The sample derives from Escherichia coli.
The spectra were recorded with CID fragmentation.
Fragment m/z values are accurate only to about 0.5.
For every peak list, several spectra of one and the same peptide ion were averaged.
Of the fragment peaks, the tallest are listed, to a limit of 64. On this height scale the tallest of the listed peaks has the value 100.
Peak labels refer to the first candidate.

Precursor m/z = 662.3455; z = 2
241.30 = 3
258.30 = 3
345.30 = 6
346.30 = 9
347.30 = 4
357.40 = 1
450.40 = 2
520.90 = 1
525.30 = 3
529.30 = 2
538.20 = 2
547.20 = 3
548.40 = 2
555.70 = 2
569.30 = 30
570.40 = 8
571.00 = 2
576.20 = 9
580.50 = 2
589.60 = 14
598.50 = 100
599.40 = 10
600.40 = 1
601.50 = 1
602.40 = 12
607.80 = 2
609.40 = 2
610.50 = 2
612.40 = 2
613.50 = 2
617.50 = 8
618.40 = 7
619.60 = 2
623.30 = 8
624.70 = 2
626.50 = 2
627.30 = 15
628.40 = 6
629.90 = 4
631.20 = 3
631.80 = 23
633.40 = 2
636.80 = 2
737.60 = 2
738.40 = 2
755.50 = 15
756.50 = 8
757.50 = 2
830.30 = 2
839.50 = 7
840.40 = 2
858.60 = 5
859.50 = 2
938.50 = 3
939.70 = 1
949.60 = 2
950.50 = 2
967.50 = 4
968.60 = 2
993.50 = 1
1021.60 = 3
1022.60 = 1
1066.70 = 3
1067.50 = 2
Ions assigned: 755.50 [y6+], 967.50 [y8+ +PD], 1066.70 [y9+ +V], 258.30 [b2+ +TR], 569.30 [b5+ +VPD], 858.60 [b8+ +MSA], 1021.60 [b9+ +Y], 589.60 [b10++ +R], 738.40 [y6-NH3+], 241.30 [b2-NH3+], 570.40 [b5+ isotope], 756.50 [y6+ isotope], 859.50 [b8+ isotope], 968.60 [y8+ isotope], 1022.60 [b9+ isotope], 1067.50 [y9+ isotope]
ID: TRVPDMSAYRK
Reliability: 99%
Mods: none
Molecular formula: C56H94N18O17S
Matched intensity: 27%
Bond coverage: 6 of 10
Protein match: Leucine-responsive regulatory protein (lrp, P0ACJ0)
Position in protein: 119-129
Species: Escherichia coli
Stretches of unproven order: T1-R2, P4-D5, M6-A8